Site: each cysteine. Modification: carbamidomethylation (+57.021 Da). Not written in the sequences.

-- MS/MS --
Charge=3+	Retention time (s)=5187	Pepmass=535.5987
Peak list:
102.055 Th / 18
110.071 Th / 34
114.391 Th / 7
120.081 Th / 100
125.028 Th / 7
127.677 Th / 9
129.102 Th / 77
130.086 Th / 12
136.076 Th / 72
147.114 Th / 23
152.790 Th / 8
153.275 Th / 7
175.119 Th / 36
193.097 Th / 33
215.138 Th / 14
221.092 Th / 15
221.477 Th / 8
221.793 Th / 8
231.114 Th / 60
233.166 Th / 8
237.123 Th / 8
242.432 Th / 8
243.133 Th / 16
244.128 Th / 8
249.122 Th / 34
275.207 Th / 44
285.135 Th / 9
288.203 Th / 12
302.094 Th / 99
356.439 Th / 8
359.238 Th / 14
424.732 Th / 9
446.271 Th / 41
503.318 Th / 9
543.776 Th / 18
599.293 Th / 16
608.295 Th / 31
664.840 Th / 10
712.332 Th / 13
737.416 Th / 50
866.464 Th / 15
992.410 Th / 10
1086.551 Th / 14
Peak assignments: F immonium 120.081, y1-H2O 129.102, Y immonium 136.076, y6 737.416, y2 275.207, a2 249.122, internal-GY-CO 193.097, y10 2+ 608.295, y1 147.114, a1 102.055, y9 2+ 543.776, y10-H2O 2+ 599.293, internal-LE 243.133, y7 866.464, internal-GY 221.092, internal-LE-CO 215.138, y9 1086.551, y1-NH3 130.086, y11 2+ 664.840, y7-H2O 2+ 424.732, y4 503.318, internal-DK 244.128
Interpretation: EFLEGYESFLDKK
Posterior probability: 99%
PTMs: none | Calculated mass: 1603.7770 Da | Share of listed intensity explained: 61% | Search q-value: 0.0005 | Neutral mass: 1603.774 Da

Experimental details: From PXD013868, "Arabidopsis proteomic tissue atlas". This one is from Arabidopsis thaliana. The enzyme used for digestion was trypsin. Instrument used: Q Exactive HF. Fragmentation used: HCD.